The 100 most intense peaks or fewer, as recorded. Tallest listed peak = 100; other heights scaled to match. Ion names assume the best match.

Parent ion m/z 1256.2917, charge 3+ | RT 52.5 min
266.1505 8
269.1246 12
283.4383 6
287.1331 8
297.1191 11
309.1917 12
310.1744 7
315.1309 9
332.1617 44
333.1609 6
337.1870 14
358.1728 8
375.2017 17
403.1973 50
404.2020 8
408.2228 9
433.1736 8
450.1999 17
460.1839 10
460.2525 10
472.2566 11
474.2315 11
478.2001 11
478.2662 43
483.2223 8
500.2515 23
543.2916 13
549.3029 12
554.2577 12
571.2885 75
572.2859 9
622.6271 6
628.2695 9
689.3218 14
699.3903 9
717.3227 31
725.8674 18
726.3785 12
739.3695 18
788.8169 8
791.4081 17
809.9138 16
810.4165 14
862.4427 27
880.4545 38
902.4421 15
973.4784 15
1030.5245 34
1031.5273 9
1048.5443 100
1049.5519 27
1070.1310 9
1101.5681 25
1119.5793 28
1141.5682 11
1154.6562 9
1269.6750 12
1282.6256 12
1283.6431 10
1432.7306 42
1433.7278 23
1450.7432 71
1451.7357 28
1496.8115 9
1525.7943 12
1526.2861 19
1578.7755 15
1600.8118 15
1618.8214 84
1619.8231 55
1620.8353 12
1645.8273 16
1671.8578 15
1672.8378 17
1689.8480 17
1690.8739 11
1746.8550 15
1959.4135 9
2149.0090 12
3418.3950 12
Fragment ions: y2 +YK at 310.1744 | y4 +PA at 478.2662 | y5 +A at 549.3029 | y8 +PAY at 880.4545 | y10 +PA at 1048.5443 | y11 +A at 1119.5793 | y12 +Y at 1282.6256 | y14 +PA at 1450.7432 | y14^2+ at 725.8674 | y16 +PA at 1618.8214 | y16^2+ at 809.9138 | y17 +A at 1689.8480 | y30^2+ at 1525.7943 | b4 at 315.1309 | b5 +Y at 478.2001 | b8 +PAA at 717.3227 | b16 at 1578.7755 | b18 +PA at 1746.8550 | b22 at 2149.0090 | y4-H2O at 460.2525 | y17-NH3 at 1672.8378 | b4-H2O at 297.1191 | b5-H2O at 460.1839 | b7-H2O at 628.2695 | a4 at 287.1331 | a5 at 450.1999 | a8 at 689.3218 | internal PAP at 266.1505 | internal AYP at 332.1617 | internal PAAP at 337.1870 | internal AYPA at 403.1973 | internal PAAPA at 408.2228 | internal PAYAP at 500.2515 | internal PAAPAY at 571.2885 | internal AYPA 13C at 404.2020 | y16^2+ 13C at 810.4165 | y10 13C at 1049.5519 | y14 13C at 1451.7357 | y30^2+ 13C at 1526.2861 | y16 13C at 1619.8231 | y16 13C2 at 1620.8353
Potential peptides:
1. EGGAYPAAPAYKPAYAPAPAYAPAPAYAPAPAYAPAYK (90%)
Modified residues: none; Monoisotopic mass: 3765.8508 Da; Error: +0.7 ppm; Explained intensity: 66%; Backbone bonds with an ion: 15 of 37; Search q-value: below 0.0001; Species: Diaphorina citri; Measured neutral mass: 3765.853 Da; Residues whose order the peaks leave open: E1-A4, P6-A8, P9-A16, P17-A18, P19-Y21, P23-A24, P25-A26, P29-A30, P31-Y33, P35-A36, Y37-K38

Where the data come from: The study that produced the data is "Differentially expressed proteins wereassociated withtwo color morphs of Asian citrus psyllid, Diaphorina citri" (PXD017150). Material from Diaphorina citri was analysed. The digest was prepared with trypsin. Run on Q Exactive.